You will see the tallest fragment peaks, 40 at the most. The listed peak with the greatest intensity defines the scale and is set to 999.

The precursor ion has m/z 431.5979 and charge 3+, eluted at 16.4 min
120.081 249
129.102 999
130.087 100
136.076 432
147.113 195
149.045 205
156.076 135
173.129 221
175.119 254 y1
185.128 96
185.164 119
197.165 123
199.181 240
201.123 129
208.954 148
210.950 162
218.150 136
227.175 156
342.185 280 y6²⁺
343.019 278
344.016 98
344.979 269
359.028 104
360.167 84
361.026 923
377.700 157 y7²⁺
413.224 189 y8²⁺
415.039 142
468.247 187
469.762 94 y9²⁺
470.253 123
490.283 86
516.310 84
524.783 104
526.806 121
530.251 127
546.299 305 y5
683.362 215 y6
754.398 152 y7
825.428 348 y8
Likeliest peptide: KILIAAHGNSLR
Reliability: 0.99
Other possibilities: -
Modifications: none
Chemical formula: C57H101N19O15
Mass error: -0.5 ppm
Bond coverage: 6 of 11
Precursor neutral mass: 1291.772 Da
Order taken from the database: K1-L3, G8-L11

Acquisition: Peptides were generated by digestion with trypsin. Instrument of acquisition: Q Exactive HF.